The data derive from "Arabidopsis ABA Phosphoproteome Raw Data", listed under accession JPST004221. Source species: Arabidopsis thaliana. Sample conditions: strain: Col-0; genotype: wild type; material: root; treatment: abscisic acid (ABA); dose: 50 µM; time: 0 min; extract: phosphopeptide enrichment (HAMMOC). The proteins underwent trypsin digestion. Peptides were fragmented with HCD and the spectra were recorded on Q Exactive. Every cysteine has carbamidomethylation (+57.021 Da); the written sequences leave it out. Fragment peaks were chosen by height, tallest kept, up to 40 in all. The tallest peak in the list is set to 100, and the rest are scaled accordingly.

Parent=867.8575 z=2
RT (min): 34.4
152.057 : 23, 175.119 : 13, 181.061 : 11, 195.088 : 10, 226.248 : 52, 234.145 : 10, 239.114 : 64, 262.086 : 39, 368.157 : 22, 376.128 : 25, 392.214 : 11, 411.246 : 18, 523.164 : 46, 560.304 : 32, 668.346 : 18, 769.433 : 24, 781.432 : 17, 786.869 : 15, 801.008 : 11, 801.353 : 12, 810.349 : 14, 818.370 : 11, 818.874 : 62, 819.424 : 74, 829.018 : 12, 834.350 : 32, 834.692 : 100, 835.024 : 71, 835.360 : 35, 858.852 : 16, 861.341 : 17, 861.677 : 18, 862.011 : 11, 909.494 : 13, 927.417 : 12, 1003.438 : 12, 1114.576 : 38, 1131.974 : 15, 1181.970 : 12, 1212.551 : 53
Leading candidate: NM(ox)NM(ox)PSTSLS(ph)PAGTSK
Probability correct: 85%
Lower-ranked matches: NM(ox)NM(ox)PSTS(ph)LSPAGTSK (5%)
Monoisotopic mass: 1733.7002 Da
Precursor mass error: +0.2 ppm
Intensity explained: 31%
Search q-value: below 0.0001
Measured neutral mass: 1733.700 Da
Order not shown by the fragments: N1-M2, P5-T7, S8-S10, P11-A12, G13-T14, S15-K16
Interpreted peaks (top candidate): {"y_2": 234.15, "b_2": 262.09, "b_3": 376.13, "y_4": 392.21, "b_4": 523.16, "y_6": 560.30, "prec-H3PO4++": 818.87, "prec-H2O++": 858.85, "y_9": 927.42, "y_12-H3PO4": 1114.58, "y_12": 1212.55}